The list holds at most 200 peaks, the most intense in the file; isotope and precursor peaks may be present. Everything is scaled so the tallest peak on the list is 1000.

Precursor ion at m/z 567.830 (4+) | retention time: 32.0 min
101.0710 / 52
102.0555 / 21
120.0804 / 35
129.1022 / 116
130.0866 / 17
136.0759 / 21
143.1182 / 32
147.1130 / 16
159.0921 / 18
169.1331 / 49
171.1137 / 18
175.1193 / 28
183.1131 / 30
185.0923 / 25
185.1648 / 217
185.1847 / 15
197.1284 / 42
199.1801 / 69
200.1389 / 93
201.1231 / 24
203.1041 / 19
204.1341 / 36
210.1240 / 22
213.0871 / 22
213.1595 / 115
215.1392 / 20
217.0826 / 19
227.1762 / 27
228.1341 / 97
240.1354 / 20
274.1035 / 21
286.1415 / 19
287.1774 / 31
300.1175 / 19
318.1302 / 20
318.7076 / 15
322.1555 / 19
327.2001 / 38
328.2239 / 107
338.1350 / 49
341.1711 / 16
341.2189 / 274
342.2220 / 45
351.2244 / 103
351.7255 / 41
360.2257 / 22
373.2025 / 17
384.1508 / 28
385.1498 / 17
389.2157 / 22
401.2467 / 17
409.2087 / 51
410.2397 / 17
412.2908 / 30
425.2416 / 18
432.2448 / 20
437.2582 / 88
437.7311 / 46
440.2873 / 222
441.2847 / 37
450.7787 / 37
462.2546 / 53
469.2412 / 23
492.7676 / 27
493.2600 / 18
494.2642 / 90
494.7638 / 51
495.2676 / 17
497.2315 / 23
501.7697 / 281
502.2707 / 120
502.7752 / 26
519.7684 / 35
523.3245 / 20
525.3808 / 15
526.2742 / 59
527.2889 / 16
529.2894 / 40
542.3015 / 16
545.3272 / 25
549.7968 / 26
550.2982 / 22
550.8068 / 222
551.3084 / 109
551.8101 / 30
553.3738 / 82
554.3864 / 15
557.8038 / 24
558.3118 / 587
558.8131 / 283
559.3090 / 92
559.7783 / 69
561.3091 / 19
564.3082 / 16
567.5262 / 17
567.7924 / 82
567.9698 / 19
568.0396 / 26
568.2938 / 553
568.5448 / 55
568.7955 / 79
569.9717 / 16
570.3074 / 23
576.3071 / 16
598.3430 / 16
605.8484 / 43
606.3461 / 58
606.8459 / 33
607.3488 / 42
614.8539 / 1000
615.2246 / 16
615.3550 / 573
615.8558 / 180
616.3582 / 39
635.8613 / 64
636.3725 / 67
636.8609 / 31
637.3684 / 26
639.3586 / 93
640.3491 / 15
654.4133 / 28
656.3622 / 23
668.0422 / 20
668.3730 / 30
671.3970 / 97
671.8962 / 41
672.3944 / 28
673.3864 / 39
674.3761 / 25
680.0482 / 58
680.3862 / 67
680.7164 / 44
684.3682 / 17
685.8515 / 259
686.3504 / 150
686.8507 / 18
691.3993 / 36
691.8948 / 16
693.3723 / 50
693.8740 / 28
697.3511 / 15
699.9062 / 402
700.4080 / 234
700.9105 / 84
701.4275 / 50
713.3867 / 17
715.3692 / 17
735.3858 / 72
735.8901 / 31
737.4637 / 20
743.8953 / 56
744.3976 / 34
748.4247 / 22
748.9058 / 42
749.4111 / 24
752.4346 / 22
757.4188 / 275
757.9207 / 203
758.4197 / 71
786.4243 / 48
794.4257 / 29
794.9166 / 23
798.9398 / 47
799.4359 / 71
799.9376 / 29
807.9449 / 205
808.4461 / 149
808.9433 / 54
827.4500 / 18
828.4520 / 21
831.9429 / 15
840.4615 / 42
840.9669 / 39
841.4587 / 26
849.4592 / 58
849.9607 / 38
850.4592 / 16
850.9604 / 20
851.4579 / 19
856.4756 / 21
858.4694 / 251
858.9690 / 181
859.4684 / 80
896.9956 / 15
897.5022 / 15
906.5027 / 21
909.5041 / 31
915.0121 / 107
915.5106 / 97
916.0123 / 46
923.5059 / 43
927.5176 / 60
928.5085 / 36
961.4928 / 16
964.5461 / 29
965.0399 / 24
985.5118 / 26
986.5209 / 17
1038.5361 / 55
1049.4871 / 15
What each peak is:
imm(Q)	101.0710
imm(E)	102.0555
y1-18	129.1022
y1-17	130.0866
int GI-28	143.1182
y1	147.1130
int GI	171.1137
int TT-18	185.0923
a2	185.1648
int IT-18	197.1284
int IL-28	199.1801
int VQ-28	200.1389
int TT	203.1041
b2	213.1595
int IT	215.1392
int TD	217.0826
int IL	227.1762
int VQ	228.1341
int TDG	274.1035
int DGI	286.1415
int TTD-18	300.1175
int TTD	318.1302
int VQV	327.2001
b3	341.2189
b3+i	342.2220
y5(2+)	351.2244
y5(2+)+i	351.7255
y10(3+)	410.2397
a4	412.2908
b4	440.2873
y8-18(2+)	492.7676
y8-17(2+)	493.2600
y8(2+)	501.7697
y8(2+)+i	502.2707
y8(2+)+2i	502.7752
y9-17(2+)	549.7968
y9-17(2+)+i	550.2982
b5	553.3738
y9(2+)	558.3118
y9(2+)+i	558.8131
y10-18(2+)	605.8484
y10-17(2+)	606.3461
y10-17(2+)+i	606.8459
y10-17(2+)+2i	607.3488
y10(2+)	614.8539
y10(2+)+i	615.3550
y10(2+)+2i	615.8558
y10(2+)+3i	616.3582
b6	654.4133
y11(2+)	671.3970
y11(2+)+i	671.8962
y11(2+)+2i	672.3944
y12-17(2+)	691.3993
y12-17(2+)+i	691.8948
y12(2+)	699.9062
y12(2+)+i	700.4080
y12(2+)+2i	700.9105
b7-18	737.4637
y13-17(2+)	748.9058
y13-17(2+)+i	749.4111
y13(2+)	757.4188
y13(2+)+i	757.9207
y13(2+)+2i	758.4197
y14-18(2+)	798.9398
y6-17	799.4359
y14(2+)	807.9449
y14(2+)+i	808.4461
y14(2+)+2i	808.9433
y15-18(2+)	849.4592
y15-18(2+)+i	849.9607
y15-18(2+)+2i	850.4592
y15-18(2+)+3i	850.9604
y15(2+)	858.4694
y15(2+)+i	858.9690
y15(2+)+2i	859.4684
y16-17(2+)	906.5027
b9-18	909.5041
y16(2+)	915.0121
y16(2+)+i	915.5106
y16(2+)+2i	916.0123
b9	927.5176
y17(2+)	964.5461
y17(2+)+i	965.0399
y8-17	985.5118
y8-17+i	986.5209
Best candidate: IVQVITTDGILIEGDLRREK
ID confidence: almost certain
Formula: C99H174N28O32
Calculated monoisotopic mass: 2267.2849 Da
Cleavages seen: 13 of 19
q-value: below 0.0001
Observed mass: 2267.291 Da

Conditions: The sample was prepared from Akkermansia muciniphila ATCC BAA-835. Experimental condition: strain: MucT (ATCC BAA-835); material: cells; medium: basal medium; treatment: vehicle control; time: 21 h. Digestion: trypsin. The mass spectrometer used was Orbitrap Exploris 480, with HCD as the fragmentation method.